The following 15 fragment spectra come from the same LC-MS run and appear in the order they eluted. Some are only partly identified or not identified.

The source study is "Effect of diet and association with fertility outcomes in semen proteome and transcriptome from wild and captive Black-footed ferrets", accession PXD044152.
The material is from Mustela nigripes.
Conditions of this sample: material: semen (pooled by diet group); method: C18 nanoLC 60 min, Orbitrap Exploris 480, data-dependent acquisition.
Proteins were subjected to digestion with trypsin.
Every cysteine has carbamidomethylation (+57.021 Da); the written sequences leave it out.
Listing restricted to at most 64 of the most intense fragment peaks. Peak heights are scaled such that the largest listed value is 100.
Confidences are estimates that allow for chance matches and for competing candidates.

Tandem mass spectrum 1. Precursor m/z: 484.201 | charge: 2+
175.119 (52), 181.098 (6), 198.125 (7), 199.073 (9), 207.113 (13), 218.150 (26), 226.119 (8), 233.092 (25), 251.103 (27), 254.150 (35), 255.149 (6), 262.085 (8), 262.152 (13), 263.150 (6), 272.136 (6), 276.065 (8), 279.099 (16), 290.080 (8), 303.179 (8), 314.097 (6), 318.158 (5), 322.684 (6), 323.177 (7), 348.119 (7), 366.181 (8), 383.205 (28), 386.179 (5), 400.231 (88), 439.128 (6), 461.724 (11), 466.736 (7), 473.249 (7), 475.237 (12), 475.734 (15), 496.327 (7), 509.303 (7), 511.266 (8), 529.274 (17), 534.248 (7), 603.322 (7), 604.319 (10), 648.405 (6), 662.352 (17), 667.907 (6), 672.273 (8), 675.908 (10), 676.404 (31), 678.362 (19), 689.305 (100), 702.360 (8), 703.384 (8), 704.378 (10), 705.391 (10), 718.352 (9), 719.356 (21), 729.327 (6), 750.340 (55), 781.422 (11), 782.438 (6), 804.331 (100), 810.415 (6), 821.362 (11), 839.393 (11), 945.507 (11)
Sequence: YDCEPQR
Probability correct: 0.99
Chemical formula: C39H58N12O15S; Calculated monoisotopic mass: 966.3865 Da; Explained intensity: 47%; Observed mass: 966.387 Da
Fragment annotation:
175.119 y1
198.125 int PQ-CO
226.119 int PQ
251.103 a2
262.085 int CE-CO
276.065 int DC
279.099 b2
290.080 int CE
303.179 y2
383.205 y3-NH3
400.231 y3
439.128 b3
511.266 y4-H2O
529.274 y4
672.273 y5-NH3
689.305 y5
804.331 y6

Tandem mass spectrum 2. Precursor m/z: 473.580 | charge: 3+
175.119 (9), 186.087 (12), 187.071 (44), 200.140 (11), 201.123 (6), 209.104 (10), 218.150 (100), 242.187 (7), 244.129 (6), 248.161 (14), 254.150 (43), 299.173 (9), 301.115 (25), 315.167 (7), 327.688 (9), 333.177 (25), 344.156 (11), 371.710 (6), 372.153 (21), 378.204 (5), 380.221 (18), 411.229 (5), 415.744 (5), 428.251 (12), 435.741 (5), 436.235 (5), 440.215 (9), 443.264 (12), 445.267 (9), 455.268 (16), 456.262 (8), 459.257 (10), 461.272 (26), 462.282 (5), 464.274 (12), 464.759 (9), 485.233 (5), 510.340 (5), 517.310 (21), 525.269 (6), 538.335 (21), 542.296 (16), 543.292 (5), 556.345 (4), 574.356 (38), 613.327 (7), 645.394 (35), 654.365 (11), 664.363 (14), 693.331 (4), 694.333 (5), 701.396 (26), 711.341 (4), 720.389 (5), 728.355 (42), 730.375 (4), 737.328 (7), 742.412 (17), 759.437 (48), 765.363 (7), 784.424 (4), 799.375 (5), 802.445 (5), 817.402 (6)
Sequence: GGATHAQAAHGITAR
Probability correct: 0.90
Chemical formula: C58H95N23O19; Calculated monoisotopic mass: 1417.7175 Da; Explained intensity: 9%; Observed mass: 1417.718 Da
Fragment annotation:
175.119 y1
186.087 b3
327.688 y6++
443.264 y4-NH3
517.310 y5
654.365 y6
694.333 b8
765.363 b9

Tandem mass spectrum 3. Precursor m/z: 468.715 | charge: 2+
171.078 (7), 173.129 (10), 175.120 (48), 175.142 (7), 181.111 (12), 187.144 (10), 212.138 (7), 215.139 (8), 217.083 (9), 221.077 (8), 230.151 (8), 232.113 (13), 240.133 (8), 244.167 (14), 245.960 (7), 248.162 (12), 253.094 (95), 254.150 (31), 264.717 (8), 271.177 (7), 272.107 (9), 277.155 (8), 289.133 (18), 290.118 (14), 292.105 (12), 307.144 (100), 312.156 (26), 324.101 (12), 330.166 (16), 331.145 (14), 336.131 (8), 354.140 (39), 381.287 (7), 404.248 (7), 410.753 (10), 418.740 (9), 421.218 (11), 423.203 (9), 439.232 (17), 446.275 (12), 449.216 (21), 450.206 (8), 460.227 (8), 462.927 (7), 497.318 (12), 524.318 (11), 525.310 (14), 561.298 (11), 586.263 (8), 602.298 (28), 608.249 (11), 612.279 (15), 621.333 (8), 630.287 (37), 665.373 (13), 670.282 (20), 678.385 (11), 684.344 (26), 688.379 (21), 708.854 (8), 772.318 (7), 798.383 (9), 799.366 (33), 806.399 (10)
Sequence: HDTLYCK
Probability correct: 0.95
Chemical formula: C40H61N11O13S; Calculated monoisotopic mass: 935.4171 Da; Explained intensity: 46%; Observed mass: 935.415 Da
Fragment annotation:
253.094 b2
289.133 y2-H2O
290.118 y2-NH3
307.144 y2
312.156 int DTL-H2O
330.166 int DTL
336.131 b3-H2O
354.140 b3
449.216 b4-H2O
602.298 a5
612.279 b5-H2O
630.287 b5
684.344 y5
772.318 b6-H2O
799.366 y6

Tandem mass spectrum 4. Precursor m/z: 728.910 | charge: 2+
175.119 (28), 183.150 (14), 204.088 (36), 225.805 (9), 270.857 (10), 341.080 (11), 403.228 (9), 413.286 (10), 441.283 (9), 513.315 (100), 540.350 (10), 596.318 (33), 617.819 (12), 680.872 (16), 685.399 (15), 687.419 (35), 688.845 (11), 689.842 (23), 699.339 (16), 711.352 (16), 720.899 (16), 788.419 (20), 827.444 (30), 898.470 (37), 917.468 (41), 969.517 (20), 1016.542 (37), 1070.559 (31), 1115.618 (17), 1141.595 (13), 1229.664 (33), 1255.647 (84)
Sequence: KVNVVEQEKIDR
Probability correct: 0.99
Chemical formula: C62H109N19O21; Calculated monoisotopic mass: 1455.8045 Da; Explained intensity: 39%; Observed mass: 1455.805 Da
Fragment annotation:
175.119 y1
403.228 y3
413.286 a4
441.283 b4
513.315 y4-H2O
540.350 b5
788.419 y6
917.468 y7
1016.542 y8
1115.618 y9
1229.664 y10

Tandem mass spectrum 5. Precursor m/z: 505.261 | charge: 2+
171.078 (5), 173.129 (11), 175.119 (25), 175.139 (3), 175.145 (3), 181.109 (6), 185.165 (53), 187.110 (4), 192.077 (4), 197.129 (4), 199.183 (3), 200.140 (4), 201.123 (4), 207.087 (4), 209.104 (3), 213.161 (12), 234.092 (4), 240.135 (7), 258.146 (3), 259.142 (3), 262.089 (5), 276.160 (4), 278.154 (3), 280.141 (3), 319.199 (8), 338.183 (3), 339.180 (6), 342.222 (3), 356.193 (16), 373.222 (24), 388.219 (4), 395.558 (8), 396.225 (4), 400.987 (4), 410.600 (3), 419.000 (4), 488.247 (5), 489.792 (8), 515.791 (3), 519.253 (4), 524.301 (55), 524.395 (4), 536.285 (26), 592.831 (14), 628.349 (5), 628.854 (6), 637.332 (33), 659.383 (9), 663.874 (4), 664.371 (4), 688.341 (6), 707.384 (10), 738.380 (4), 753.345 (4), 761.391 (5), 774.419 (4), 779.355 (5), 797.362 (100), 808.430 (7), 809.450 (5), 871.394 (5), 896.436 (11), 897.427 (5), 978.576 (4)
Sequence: LVCTYPTR
Probability correct: 0.99
Chemical formula: C44H72N12O13S; Calculated monoisotopic mass: 1008.5063 Da; Explained intensity: 51%; Observed mass: 1008.507 Da
Fragment annotation:
175.119 y1
185.165 a2
213.161 b2
234.092 int CT-CO
259.142 y2-NH3
262.089 int CT
356.193 y3-NH3
373.222 y3
519.253 y4-NH3
536.285 y4
637.332 y5
779.355 y6-H2O
797.362 y6
896.436 y7

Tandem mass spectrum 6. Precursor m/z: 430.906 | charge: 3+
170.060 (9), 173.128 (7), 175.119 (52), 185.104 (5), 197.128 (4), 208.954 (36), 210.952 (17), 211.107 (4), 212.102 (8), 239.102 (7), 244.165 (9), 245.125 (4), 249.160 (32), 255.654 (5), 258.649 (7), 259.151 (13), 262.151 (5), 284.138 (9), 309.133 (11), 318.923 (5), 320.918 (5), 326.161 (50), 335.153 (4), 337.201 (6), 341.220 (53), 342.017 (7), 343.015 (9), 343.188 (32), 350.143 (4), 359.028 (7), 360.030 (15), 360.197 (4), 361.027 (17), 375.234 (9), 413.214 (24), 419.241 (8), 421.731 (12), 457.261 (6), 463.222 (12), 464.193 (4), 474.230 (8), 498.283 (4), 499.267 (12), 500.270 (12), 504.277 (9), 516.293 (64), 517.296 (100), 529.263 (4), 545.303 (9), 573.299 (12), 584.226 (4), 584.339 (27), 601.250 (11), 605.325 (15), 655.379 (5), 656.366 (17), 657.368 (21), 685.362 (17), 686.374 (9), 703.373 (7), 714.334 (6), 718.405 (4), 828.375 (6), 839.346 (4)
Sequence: TRDTVLTEISR
Probability correct: 0.90
Chemical formula: C53H95N17O20; Calculated monoisotopic mass: 1289.6939 Da; Explained intensity: 14%; Observed mass: 1289.696 Da
Fragment annotation:
175.119 y1
245.125 y2-NH3
262.151 y2
375.234 y3
474.230 b4
504.277 y4
545.303 a5
573.299 b5
605.325 y5
718.405 y6

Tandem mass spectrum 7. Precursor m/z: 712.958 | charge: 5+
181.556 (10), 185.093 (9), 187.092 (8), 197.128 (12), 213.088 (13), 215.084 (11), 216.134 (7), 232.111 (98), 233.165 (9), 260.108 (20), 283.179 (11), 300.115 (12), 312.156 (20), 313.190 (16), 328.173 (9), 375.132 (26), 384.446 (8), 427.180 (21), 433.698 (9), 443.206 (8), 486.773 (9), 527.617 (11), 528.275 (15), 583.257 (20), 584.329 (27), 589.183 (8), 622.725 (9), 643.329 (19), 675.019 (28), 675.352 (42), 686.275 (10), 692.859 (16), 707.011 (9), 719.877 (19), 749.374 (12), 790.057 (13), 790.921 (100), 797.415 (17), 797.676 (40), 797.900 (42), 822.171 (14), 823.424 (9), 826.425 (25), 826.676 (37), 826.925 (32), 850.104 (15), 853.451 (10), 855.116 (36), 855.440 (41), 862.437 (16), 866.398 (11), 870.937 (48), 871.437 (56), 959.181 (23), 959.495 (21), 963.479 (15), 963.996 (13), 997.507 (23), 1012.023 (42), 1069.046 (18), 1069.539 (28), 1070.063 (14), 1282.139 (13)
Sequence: CVDPVDPSKPVMVNPGKCPVVTEQCKRPNPR
Probability correct: 0.90
Chemical formula: C150H250N46O46S4; Calculated monoisotopic mass: 3559.7520 Da; Explained intensity: 60%; Observed mass: 3559.754 Da
Fragment annotation:
185.093 int PS
197.128 int PV
213.088 int DP
216.134 int SK
232.111 a2
260.108 b2
283.179 int PGK
312.156 int VDP
313.190 int PSK
375.132 b3
427.180 int DPVD
443.206 int PGKC
527.617 y13+++
528.275 y8++
643.329 y10++
675.019 y17+++
675.352 y17+++ isotope
686.275 b6
692.859 y11++
790.921 y13++
855.116 y22+++
862.437 y14-NH3++
870.937 y14++
871.437 y14++ isotope
959.181 y25+++
963.479 y16++
997.507 y26+++
1012.023 y17++
1069.046 y18++
1069.539 y18++ isotope
1282.139 y22++

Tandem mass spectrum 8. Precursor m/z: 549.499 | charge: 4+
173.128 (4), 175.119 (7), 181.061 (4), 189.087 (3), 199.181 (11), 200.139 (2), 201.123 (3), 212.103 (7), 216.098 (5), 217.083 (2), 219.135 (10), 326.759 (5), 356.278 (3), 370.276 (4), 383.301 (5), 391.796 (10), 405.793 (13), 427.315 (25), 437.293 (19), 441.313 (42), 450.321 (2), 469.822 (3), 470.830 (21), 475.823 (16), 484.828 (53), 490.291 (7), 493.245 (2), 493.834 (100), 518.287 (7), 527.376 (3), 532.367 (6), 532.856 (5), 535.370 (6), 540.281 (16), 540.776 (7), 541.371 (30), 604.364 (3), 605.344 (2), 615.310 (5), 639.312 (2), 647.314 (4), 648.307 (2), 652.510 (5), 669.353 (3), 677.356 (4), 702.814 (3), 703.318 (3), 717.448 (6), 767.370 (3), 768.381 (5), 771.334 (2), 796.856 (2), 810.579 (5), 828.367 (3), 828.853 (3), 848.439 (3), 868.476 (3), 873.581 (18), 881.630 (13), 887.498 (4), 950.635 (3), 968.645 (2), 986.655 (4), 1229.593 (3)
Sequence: SQPNLDSCPFHDQPHLM[+15.9949]R
Probability correct: 0.90
Chemical formula: C92H139N29O30S2; Calculated monoisotopic mass: 2193.9684 Da; Explained intensity: 8%; Observed mass: 2193.967 Da
Fragment annotation:
175.119 y1
216.098 b2
540.281 b5
647.314 y10++
669.353 y5
703.318 y17+++
828.367 y13++
848.439 y7-CH4SO

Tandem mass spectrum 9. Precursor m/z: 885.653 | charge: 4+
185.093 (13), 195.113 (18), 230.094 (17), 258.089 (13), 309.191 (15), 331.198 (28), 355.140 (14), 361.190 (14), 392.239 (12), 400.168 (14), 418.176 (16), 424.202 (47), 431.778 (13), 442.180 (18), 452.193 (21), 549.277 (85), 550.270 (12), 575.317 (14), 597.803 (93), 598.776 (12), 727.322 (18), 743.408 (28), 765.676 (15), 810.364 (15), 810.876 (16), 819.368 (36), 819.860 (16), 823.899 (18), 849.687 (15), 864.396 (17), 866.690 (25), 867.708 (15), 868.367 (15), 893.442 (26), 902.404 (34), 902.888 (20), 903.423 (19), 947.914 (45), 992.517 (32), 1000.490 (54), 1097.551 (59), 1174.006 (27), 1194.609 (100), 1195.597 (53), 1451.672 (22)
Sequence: EKCPAPQKCPPCPSPCPPPCPPPCPAPFPSK
Probability correct: 0.90
Chemical formula: C154H235N41O43S6; Calculated monoisotopic mass: 3538.5787 Da; Explained intensity: 59%; Observed mass: 3538.583 Da
Fragment annotation:
185.093 int PS
195.113 int PP
230.094 int CP-CO
258.089 int CP
331.198 y3
400.168 b3-H2O
418.176 b3
549.277 y10++
575.317 y5
597.803 y11++
598.776 b10++
727.322 b12++
743.408 y7
810.364 b14-H2O++
819.368 b14++
903.423 y8
947.914 b16++
1000.490 y9
1097.551 y10
1194.609 y11
1451.672 y13

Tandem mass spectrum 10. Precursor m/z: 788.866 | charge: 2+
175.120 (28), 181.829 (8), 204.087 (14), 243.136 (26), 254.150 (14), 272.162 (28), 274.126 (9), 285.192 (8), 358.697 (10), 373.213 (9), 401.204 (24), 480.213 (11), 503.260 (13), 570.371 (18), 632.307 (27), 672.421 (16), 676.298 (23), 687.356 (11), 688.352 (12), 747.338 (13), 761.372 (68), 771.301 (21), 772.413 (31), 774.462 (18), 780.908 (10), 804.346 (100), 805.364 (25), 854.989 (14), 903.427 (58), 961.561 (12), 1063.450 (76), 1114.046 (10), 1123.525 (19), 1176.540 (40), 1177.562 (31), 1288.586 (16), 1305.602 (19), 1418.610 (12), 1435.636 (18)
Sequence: SALELCVGDEAQER
Probability correct: 0.99
Chemical formula: C63H105N19O26S; Calculated monoisotopic mass: 1575.7199 Da; Explained intensity: 53%; Observed mass: 1575.717 Da
Fragment annotation:
175.120 y1
243.136 int LE
254.150 b3-H2O
272.162 b3
274.126 int LC
373.213 a4
401.204 b4
503.260 y4
632.307 y5
747.338 y6
804.346 y7
903.427 y8
1063.450 y9
1176.540 y10
1305.602 y11

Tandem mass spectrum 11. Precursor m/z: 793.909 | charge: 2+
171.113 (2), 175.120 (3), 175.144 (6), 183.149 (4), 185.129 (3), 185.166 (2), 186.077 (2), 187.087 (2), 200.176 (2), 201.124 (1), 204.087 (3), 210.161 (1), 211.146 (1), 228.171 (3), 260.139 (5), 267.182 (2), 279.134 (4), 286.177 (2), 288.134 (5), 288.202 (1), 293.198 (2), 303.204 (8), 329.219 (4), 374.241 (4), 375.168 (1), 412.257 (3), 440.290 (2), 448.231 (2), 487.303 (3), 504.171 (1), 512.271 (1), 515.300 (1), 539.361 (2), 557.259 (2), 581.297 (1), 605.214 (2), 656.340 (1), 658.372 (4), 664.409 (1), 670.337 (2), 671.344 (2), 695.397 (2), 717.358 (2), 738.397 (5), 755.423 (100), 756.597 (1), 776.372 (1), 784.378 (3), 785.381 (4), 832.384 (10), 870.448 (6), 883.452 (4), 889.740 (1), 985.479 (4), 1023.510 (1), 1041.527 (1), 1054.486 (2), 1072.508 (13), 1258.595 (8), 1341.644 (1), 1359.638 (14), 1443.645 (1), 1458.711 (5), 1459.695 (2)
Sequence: KVTWSDDPPLCIR
Probability correct: 0.90
Chemical formula: C70H111N19O21S; Calculated monoisotopic mass: 1585.7923 Da; Explained intensity: 72%; Observed mass: 1585.803 Da
Fragment annotation:
175.120 y1
200.176 a2
201.124 int VT
210.161 b2-H2O
211.146 b2-NH3
228.171 b2
260.139 int TW-CO
288.134 int TW
288.202 y2
329.219 b3
375.168 int TWS
448.231 y3
487.303 a4
504.171 int WSDD
515.300 b4
658.372 y5
717.358 b6
738.397 y6-NH3
755.423 y6
785.381 p-NH3++
832.384 b7
870.448 y7
985.479 y8
1054.486 y9-H2O
1072.508 y9
1258.595 y10
1341.644 y11-H2O
1359.638 y11
1458.711 y12

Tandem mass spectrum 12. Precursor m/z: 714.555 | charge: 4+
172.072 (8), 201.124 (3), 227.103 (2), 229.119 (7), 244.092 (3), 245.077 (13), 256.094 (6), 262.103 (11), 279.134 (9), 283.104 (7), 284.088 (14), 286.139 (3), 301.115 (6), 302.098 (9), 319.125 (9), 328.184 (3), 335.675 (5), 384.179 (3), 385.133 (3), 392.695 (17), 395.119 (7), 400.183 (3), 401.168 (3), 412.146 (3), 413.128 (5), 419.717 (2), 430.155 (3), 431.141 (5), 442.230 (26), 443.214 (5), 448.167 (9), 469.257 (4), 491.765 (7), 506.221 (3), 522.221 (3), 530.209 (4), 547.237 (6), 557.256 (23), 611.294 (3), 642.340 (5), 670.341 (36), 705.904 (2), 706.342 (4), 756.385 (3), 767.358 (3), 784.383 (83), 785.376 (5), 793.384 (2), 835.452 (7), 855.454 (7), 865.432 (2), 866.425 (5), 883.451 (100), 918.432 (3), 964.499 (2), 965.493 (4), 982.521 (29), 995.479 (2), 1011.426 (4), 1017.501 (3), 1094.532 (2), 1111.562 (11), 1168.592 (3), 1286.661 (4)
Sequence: HRECDIAEFCDGGSPECPYDVTIK
Probability correct: 0.60
Observed mass: 2854.191 Da
Fragment annotation:
506.221 b8++
611.294 y10++
835.452 y7
995.479 y8
1011.426 b8

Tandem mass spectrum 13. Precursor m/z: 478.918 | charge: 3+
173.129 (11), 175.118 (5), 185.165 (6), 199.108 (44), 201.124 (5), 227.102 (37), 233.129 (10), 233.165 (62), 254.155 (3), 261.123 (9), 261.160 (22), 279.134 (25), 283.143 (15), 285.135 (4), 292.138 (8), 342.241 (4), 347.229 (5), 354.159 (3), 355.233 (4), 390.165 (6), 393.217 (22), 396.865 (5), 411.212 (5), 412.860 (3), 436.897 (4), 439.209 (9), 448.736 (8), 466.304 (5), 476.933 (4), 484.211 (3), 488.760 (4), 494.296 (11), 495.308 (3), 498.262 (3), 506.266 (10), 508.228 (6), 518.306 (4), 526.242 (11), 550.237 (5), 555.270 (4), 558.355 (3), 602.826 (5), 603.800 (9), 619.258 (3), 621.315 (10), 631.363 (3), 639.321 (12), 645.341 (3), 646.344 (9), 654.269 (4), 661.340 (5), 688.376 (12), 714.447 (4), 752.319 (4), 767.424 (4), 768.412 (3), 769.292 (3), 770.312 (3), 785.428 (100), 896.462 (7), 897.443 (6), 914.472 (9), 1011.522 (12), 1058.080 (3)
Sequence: LFYPEPGHFSIK
Probability correct: 0.99
Chemical formula: C71H99N15O17; Calculated monoisotopic mass: 1433.7343 Da; Explained intensity: 70%; Observed mass: 1433.732 Da
Fragment annotation:
173.129 int SI-CO
199.108 int PE-CO
201.124 int SI
227.102 int PE
233.129 int YP-CO
233.165 a2
261.123 int YP
261.160 b2
285.135 int HF
292.138 int PGH
347.229 y3
390.165 int YPE
393.217 y7++
439.209 int PGHF
448.736 y8-H2O++
494.296 y4
506.266 y9++
526.242 int PGHFS
639.321 int PGHFSI
688.376 y6
767.424 y7-H2O
785.428 y7
896.462 y8-H2O
897.443 y8-NH3
914.472 y8
1011.522 y9

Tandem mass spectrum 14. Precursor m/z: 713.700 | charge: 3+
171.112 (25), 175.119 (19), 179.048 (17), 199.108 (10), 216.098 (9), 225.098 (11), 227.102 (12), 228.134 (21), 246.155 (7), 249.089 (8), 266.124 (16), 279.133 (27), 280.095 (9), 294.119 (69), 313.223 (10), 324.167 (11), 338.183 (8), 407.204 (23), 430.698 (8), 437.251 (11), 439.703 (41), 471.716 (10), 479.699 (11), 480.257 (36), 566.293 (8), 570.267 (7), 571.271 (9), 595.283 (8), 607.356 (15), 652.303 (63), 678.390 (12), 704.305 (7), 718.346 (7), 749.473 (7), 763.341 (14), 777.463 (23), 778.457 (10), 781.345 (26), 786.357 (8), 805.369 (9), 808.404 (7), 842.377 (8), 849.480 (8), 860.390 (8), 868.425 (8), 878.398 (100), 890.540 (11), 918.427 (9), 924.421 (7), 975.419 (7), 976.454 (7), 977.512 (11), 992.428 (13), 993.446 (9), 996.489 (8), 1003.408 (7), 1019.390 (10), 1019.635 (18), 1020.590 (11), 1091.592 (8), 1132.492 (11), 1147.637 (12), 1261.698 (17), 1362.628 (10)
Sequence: AVGLISHVLEQNPEGDAAYR
Probability correct: 0.99
Chemical formula: C93H147N27O31; Calculated monoisotopic mass: 2138.0756 Da; Explained intensity: 54%; Observed mass: 2138.078 Da
Fragment annotation:
171.112 b2
175.119 y1
199.108 int PE-CO
225.098 int SH
227.102 int PE
228.134 b3
324.167 int SHV
338.183 y2
430.698 y8-H2O++
437.251 int ISHV
439.703 y8++
480.257 y4
595.283 y5
652.303 y6
678.390 b7
763.341 y7-H2O
777.463 b8
781.345 y7
860.390 y8-H2O
878.398 y8
890.540 b9
975.419 y9-NH3
992.428 y9
1147.637 b11
1261.698 b12
1362.628 y12

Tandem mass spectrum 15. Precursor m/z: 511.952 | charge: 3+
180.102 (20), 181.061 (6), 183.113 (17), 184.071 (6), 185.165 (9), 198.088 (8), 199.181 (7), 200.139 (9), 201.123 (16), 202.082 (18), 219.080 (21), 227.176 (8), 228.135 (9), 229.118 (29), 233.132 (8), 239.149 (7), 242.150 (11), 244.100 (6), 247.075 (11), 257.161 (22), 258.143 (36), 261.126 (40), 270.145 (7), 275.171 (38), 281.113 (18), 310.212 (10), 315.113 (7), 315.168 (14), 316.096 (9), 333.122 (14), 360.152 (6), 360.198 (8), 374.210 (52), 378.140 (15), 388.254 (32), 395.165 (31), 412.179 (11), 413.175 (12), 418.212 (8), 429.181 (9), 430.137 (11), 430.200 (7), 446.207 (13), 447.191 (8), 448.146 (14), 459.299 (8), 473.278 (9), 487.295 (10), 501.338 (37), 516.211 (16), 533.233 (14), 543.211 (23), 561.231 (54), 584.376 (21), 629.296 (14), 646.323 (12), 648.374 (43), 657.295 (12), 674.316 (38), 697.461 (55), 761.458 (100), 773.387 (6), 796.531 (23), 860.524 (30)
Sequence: LDMSNIVLM[+15.9949]LIQK
Probability correct: 0.99
Chemical formula: C67H120N16O20S2; Calculated monoisotopic mass: 1532.8306 Da; Explained intensity: 76%; Observed mass: 1532.834 Da
Fragment annotation:
184.071 int SN-H2O
199.181 int LI-CO
200.139 int NI-CO
201.123 a2
202.082 int SN
219.080 int MS
227.176 int LI
228.135 int NI
229.118 b2
233.132 int LM[+15.9949]-CO
242.150 int IQ
247.075 int DM
257.161 y2-H2O
258.143 y2-NH3
261.126 int LM[+15.9949]
275.171 y2
315.113 int MSN-H2O
315.168 int SNI
333.122 int MSN
374.210 int LM[+15.9949]L
388.254 y3
429.181 b4-H2O
446.207 int MSNI
447.191 b4
448.146 int DMSN
473.278 int IVLM[+15.9949]
487.295 int LM[+15.9949]LI
501.338 y4
533.233 a5
561.231 b5
584.376 y5-CH4SO
646.323 a6
648.374 y5
657.295 b6-NH3
674.316 b6
697.461 y6-CH4SO
761.458 y6
773.387 b7
796.531 y7-CH4SO
860.524 y7